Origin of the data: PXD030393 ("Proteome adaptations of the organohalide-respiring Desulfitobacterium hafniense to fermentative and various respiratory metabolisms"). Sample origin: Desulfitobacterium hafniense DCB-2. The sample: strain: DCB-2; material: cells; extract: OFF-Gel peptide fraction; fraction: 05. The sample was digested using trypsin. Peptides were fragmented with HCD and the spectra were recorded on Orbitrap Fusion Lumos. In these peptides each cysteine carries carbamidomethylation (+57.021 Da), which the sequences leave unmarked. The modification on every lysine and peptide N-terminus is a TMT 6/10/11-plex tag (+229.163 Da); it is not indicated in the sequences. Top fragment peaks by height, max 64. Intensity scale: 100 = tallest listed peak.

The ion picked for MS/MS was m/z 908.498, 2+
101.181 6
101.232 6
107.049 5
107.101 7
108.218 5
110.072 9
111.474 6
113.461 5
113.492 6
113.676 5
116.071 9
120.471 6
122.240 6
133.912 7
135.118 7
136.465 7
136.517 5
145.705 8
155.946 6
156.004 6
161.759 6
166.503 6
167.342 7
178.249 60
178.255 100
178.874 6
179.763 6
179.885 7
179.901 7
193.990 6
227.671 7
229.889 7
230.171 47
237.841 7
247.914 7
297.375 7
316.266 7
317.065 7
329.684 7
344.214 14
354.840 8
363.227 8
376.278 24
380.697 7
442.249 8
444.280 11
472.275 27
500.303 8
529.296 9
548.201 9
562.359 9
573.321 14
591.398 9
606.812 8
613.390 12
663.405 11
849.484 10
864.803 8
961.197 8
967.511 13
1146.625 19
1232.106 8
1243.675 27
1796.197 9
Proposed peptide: NQTPPAEWTWK
Confidence: almost certain
Bond coverage: 8 of 10; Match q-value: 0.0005; Protein: Leucine--tRNA ligase (leuS, B8FUR3); Neutral mass: 1814.981 Da; Order not fixed by the main ion series: P5-E7
Identified fragments:
y1	376.278
y2	562.359
y3	663.405
y4	849.484
y7	1146.625
y8	1243.675
b1	344.214
b2	472.275
b3	573.321
b7	967.511
a2	444.280
tag ion	230.171